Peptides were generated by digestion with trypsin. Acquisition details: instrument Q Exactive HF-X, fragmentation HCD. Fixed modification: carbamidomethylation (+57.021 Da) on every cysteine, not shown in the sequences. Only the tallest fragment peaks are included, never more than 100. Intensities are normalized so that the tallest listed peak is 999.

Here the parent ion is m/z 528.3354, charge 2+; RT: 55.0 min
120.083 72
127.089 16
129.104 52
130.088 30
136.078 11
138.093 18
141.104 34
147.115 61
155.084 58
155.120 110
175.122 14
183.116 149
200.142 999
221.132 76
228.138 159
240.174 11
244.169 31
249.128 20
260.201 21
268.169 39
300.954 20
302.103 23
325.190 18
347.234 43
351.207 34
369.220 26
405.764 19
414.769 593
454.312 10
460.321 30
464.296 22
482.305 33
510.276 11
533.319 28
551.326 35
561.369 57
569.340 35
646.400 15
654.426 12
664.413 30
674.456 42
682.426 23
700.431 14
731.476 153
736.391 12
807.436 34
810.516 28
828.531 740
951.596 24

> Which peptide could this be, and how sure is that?
1. NLPGLTLSLK, near certain

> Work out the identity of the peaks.
y1 +K = 147.115 | y2 +L = 260.201 | y3 +S = 347.234 | y4 +L = 460.321 | y5 +T = 561.369 | y6 +L = 674.456 | y7 +G = 731.476 | y8 +P = 828.531 | y8^2 = 414.769 | b2 +NL = 228.138 | b3 +P = 325.190 | y1-H2O = 129.104 | y1-NH3 = 130.088 | y8-H2O = 810.516 | y8-H2O^2 = 405.764 | a2 = 200.142 | internal-PG-CO = 127.089 | internal-PG = 155.084 | internal-LPG = 268.169 | internal-PGLT = 369.220 | internal-PGLTL = 482.305 | internal-PGLTLS = 569.340

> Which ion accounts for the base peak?
mz=200.142; ion=a2; description=the first 2 residues (NL), charge 1+, minus CO

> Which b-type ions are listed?
b2 and b3.

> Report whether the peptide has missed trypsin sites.
Missed sites: 0.

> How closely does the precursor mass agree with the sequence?
By calculation the m/z is 528.3266, which means an error of +16.7 ppm.